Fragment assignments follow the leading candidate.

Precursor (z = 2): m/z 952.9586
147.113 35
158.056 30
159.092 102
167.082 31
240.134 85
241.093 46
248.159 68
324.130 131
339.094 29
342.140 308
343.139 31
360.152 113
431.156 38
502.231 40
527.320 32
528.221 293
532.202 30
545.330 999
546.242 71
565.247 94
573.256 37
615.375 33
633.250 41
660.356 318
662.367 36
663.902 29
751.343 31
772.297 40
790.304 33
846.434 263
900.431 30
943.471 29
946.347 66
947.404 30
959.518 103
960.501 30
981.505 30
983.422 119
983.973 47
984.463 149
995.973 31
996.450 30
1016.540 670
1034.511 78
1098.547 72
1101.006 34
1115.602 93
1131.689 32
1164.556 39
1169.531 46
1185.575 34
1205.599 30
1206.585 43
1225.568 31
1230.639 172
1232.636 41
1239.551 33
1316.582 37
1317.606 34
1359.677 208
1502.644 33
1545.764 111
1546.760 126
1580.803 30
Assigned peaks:
147.11,y1
248.16,y2
545.33,y5
660.36,y6
846.43,y7
959.52,y8
1016.54,y9
1115.60,y10
1230.64,y11
1359.68,y12
1545.76,y13
158.06,b1
360.15,b3
790.30,b6
527.32,y5-18
241.09,b2-18
342.14,b3-18
528.22,b4-18
772.30,b6-18
431.16,int. WED
532.20,int. TWED
159.09,imm(W)
1546.76,y13 13C
Interpretation: [Carbamyl]-NTTWEDVGLWDPSLTK
Confidence in the match: firm, 99%
Other candidates: nothing close
Mods: carbamylation on the N-terminus
Elemental formula: C85H125N21O29
Monoisotopic mass: 1903.8952 Da
Intensity explained: 68%
Bonds covered: 12 of 15
Residues whose order the peaks leave open: P12-L14

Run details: Source species: Homo sapiens. Sample conditions: strain: U2OS; treatment: hydroxyurea; time: 2 h; extract: His10-SUMO-2 conjugate purification (denaturing). Proteins were digested with trypsin. Which fragmentation method? HCD.